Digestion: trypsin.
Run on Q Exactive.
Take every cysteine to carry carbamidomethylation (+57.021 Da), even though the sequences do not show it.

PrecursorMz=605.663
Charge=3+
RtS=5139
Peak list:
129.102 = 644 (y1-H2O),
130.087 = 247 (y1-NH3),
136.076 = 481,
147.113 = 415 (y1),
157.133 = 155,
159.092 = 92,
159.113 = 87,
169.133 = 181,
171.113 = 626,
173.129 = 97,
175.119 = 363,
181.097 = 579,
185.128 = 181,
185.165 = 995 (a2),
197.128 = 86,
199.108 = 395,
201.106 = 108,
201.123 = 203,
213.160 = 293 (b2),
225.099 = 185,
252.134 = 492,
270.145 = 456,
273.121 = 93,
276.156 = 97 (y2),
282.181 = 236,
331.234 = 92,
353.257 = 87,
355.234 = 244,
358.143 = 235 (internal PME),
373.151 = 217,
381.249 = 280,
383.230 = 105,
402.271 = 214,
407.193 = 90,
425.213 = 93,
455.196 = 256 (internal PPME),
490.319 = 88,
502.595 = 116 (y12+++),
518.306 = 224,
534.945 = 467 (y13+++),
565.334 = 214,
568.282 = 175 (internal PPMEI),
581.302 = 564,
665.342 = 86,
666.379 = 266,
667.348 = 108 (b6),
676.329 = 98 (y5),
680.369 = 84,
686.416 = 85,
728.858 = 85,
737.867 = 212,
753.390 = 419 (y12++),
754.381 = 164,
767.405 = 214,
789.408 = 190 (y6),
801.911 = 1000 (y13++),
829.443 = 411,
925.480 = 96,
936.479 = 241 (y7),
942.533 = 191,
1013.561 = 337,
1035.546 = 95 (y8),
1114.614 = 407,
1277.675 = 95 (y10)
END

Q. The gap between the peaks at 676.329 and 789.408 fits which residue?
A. Between the peaks lies a gap of 113.079, matching leucine or isoleucine (L/I), for which the residue mass is 113.084.

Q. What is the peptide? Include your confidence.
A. VLPPMEIVFLDREEK (99%)
Probable second peptide in the scan: EFNISNALSASVGVSYR (3+, m/z 605.31): y1 at 175.12 | y3 at 425.21 | y5 at 581.30 | y6 at 680.37 | y7 at 767.41 | y9 at 925.48